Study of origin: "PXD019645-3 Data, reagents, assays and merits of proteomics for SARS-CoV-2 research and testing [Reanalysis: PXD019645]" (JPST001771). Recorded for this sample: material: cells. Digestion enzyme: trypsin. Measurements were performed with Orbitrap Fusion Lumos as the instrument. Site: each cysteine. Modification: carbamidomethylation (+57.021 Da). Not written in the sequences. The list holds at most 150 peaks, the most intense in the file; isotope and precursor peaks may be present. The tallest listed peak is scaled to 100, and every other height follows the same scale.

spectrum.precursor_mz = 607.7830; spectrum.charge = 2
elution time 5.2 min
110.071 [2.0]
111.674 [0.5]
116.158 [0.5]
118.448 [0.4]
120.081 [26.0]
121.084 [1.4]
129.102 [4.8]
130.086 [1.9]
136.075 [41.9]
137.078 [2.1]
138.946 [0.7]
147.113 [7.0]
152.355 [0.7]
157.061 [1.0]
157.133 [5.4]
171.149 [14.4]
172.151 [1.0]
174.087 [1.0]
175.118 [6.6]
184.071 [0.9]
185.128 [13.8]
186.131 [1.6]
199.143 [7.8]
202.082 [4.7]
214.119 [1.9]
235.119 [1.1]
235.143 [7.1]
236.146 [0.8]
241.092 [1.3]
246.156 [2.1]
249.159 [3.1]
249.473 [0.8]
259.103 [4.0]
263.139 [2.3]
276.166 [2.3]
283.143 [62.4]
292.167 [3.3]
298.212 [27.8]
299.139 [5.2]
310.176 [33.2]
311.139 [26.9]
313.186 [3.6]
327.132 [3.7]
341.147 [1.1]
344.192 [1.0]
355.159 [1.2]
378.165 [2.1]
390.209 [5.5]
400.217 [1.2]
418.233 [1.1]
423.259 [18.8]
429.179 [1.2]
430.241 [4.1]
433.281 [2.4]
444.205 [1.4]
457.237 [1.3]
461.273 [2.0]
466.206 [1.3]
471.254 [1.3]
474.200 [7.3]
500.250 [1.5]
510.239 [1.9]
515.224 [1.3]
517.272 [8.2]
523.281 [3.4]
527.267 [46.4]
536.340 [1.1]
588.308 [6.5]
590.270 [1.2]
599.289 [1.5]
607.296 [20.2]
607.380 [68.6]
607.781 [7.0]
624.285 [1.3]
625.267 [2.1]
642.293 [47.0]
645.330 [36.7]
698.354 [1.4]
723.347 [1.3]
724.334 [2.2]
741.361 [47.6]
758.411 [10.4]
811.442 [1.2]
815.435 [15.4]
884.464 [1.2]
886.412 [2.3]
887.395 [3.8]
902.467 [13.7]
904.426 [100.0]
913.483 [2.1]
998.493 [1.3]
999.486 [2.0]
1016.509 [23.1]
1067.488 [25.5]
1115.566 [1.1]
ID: FYYVDHNTR 0.99
Mass error: -0.1 ppm | Cleavages seen: 8 of 8 | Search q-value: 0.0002 | Observed mass: 1213.551 Da | Order not fixed by the main ion series: none
Marked peaks: 110.071 -> imm(H), 120.081 -> imm(F), 121.084 -> imm(F) isotope, 136.075 -> imm(Y), 137.078 -> imm(Y) isotope, 175.118 -> y1, 235.143 -> internal YV-CO, 236.146 -> internal YV-CO isotope, 263.139 -> internal YV, 276.166 -> y2, 283.143 -> a2, 299.139 -> internal YY-CO, 311.139 -> b2, 327.132 -> internal YY, 378.165 -> internal YVD, 390.209 -> y3, 444.205 -> y7-NH3++, 466.206 -> internal VDHN, 474.200 -> b3, 510.239 -> y4-NH3, 515.224 -> internal YVDH, 527.267 -> y4, 607.781 -> parent++, 624.285 -> y5-H2O, 625.267 -> y5-NH3, 642.293 -> y5, 723.347 -> y6-H2O, 724.334 -> y6-NH3, 741.361 -> y6, 886.412 -> y7-H2O, 887.395 -> y7-NH3, 904.426 -> y7, 1067.488 -> y8